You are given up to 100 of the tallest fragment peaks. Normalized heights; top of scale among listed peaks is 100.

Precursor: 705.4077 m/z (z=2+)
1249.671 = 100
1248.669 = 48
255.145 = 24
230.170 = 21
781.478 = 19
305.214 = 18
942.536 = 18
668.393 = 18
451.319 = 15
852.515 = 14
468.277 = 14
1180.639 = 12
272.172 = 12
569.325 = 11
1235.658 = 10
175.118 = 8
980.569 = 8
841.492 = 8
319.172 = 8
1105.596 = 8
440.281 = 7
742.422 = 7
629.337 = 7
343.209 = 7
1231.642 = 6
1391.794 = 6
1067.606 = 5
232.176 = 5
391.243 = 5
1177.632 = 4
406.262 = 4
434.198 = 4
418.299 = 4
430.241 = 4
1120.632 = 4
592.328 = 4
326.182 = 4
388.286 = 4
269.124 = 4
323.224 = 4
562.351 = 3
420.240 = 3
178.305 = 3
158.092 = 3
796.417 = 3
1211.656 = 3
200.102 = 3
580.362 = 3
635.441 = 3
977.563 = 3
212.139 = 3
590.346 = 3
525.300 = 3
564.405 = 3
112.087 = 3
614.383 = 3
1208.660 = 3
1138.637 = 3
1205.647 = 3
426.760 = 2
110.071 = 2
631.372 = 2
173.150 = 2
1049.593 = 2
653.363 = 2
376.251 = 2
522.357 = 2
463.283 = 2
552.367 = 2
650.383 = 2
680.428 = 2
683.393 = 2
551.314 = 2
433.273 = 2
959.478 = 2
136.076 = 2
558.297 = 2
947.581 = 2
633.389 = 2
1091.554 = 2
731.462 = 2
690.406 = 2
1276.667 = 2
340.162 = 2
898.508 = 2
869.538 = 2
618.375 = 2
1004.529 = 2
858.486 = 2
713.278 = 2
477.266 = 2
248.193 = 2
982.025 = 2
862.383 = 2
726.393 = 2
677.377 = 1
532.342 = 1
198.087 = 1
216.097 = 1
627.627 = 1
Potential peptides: {"[TMTpro]-YTVLAQSAPR": 0.99}
Precursor mass error: +0.7 ppm
Cleavages seen: 9 of 9
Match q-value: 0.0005
From protein: Latent-transforming growth factor beta-binding protein 4 (Ltbp4, Q8K4G1)
Taxon: Mus musculus
Explained peaks: y1 = 175.118; y2 = 272.172; y3 = 343.209; y4 = 430.241; y5 = 558.297; y6 = 629.337; y7 = 742.422; y8 = 841.492; y9 = 942.536; b1 = 468.277; b2 = 569.325; b3 = 668.393; b4 = 781.478; b5 = 852.515; b6 = 980.569; b7 = 1067.606; b8 = 1138.637; y1-NH3 = 158.092; y2-NH3 = 255.145; y3-NH3 = 326.182; b2-H2O = 551.314; b3-H2O = 650.383; b7-H2O = 1049.593; b8-H2O = 1120.632; a1 = 440.281; imm(R-NH3) = 112.087; imm(Y) = 136.076; tag ion = 305.214

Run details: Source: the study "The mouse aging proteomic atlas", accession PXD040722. Sample species: Mus musculus. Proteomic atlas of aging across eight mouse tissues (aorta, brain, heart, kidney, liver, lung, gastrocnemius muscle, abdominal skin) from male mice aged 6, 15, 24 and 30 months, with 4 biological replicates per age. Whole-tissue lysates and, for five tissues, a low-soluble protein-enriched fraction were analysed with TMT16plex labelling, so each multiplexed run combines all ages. Experimental condition: strain: C57BL/6J; genotype: wild type; mixed in run: ages 6, 15, 24 and 30 months. The proteins had been digested by trypsin. MS used: Orbitrap Fusion Lumos.